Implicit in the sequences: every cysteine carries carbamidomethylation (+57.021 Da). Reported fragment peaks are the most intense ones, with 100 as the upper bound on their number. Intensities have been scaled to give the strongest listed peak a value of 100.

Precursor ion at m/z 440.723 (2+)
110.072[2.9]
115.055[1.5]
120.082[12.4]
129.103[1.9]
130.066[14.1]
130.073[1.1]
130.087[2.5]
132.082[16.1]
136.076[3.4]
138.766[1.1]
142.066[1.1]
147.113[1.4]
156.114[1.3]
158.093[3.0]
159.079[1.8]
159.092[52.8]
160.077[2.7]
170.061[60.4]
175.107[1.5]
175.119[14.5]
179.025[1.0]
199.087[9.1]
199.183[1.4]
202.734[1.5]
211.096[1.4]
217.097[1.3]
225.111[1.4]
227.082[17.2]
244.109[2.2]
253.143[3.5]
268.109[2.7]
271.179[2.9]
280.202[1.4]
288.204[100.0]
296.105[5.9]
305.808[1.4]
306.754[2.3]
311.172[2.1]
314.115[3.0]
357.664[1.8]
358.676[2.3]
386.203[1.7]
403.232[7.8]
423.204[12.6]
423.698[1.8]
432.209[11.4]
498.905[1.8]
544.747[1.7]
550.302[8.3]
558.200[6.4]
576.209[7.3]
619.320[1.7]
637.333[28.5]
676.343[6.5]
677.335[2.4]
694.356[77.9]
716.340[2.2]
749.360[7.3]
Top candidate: WGSFDLR
Estimated confidence: very strong
Modified residues: none
Explained intensity: 61%
Bond coverage: 6 of 6
From protein: FMR1-interacting protein NUFIP2 (NUFIP2, Q7Z417)
Protein positions: 653-659
Organism: Homo sapiens
Fragment assignments: F immonium (120.082); y1-NH3 (158.093); W immonium (159.092); y1 (175.119); b2 (244.109); y2-NH3 (271.179); y2 (288.204); y3-NH3 (386.203); y3 (403.232); precursor-NH3 2+ (432.209); y4 (550.302); y5-H2O (619.320); y5 (637.333); y6-H2O (676.343); y6-NH3 (677.335); y6 (694.356)

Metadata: The specimen is from Homo sapiens. Fragmentation technique: HCD.